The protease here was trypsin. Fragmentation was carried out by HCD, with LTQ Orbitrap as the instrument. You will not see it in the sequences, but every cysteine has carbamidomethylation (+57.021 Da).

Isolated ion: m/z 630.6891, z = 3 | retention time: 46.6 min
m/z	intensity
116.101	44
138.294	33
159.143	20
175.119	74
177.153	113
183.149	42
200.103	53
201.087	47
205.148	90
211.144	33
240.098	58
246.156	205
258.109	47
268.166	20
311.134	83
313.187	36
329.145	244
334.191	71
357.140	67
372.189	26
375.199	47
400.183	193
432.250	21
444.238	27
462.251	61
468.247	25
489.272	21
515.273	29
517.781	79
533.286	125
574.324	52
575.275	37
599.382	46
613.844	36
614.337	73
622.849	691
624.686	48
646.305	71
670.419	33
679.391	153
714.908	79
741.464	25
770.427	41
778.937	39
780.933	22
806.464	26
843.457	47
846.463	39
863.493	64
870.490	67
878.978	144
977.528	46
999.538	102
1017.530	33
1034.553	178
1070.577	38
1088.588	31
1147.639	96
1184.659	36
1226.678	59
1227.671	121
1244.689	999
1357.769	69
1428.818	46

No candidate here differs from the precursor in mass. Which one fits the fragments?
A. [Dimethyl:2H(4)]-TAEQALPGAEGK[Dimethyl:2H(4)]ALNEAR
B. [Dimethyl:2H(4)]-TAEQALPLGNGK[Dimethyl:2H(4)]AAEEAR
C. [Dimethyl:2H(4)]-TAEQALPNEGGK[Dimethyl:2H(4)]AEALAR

The answer is B. Looking at matched b and y ions, we get 18 for A, 26 for B and 17 for C.

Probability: 90%
Fragment annotation: y_12 at 1244.689, y_12²⁺ at 622.849, int(AEQ) at 329.145, y_2 at 246.156, int(AEQA) at 400.183, y_10 at 1034.553, y_13²⁺ at 679.391, y_17²⁺ at 878.978, b_5 at 533.286, y_12-NH3 at 1227.671, a_2 at 177.153, y_11 at 1147.639, b_2 at 205.148, int(AEQ-H2O) at 311.134, y_14²⁺ at 714.908, y_10²⁺ at 517.781, y_1 at 175.119, y_12-NH3²⁺ at 614.337, b_3 at 334.191, y_13 at 1357.769, y_8 at 863.493, b_4 at 462.251, y_12-H2O at 1226.678, int(EQ-H2O) at 240.098, int(QA) at 200.103, y_11²⁺ at 574.324, precursor-H2O³⁺ at 624.686, int(EQ) at 258.109, int(AE) at 201.087, y_3 at 375.199, y_16²⁺ at 843.457, y_14 at 1428.818, y_9 at 977.528, int(PLGNGK[Dimethyl:2H(4)]) at 599.382, int(LP-CO) at 183.149, y_15-NH3²⁺ at 770.427, y_15²⁺ at 778.937, y_8-NH3 at 846.463, y_5 at 575.275, y_12-H2O²⁺ at 613.844, int(QAL) at 313.187, int(LP) at 211.144, y_10-NH3 at 1017.530, b_5-H2O at 515.273, b_4-H2O at 444.238, y_7 at 806.464, y_9²⁺ at 489.272, y_8²⁺ at 432.250, int(PLG) at 268.166